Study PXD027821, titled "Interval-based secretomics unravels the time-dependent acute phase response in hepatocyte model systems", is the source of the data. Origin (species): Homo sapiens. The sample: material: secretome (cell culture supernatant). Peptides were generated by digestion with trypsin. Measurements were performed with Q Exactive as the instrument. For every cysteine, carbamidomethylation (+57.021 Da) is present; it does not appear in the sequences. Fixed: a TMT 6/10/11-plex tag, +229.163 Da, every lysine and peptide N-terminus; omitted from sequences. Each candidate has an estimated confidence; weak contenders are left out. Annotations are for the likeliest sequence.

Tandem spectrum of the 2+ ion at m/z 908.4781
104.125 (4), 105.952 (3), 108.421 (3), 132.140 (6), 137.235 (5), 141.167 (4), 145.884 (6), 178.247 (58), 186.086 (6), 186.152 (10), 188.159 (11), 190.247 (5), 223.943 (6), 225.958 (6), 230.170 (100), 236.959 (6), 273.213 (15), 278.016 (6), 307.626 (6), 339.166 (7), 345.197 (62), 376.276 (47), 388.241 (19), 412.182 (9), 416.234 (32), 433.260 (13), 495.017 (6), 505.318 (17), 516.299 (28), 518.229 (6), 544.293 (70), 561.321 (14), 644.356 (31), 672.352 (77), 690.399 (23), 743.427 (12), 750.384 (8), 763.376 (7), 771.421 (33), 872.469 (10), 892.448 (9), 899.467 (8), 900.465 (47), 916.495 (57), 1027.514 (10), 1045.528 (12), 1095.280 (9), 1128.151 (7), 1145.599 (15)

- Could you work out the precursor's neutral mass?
  M = (m/z − 1.00728) × 2 = 1814.942 Da.

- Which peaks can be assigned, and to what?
  186.086: internal GQ; 230.170: cleaved tag; 345.197: b1; 376.276: y1; 388.241: a2; 412.182: internal PEGQ; 416.234: b2; 505.318: y2; 516.299: a3; 544.293: b3; 644.356: a4; 672.352: b4; 690.399: y4; 743.427: a5; 771.421: b5; 872.469: a6; 899.467: p-H2O++; 900.465: b6; 916.495: y6; 1045.528: y7

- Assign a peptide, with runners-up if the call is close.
  DAQQVEPEGQEK
Match probability: 0.99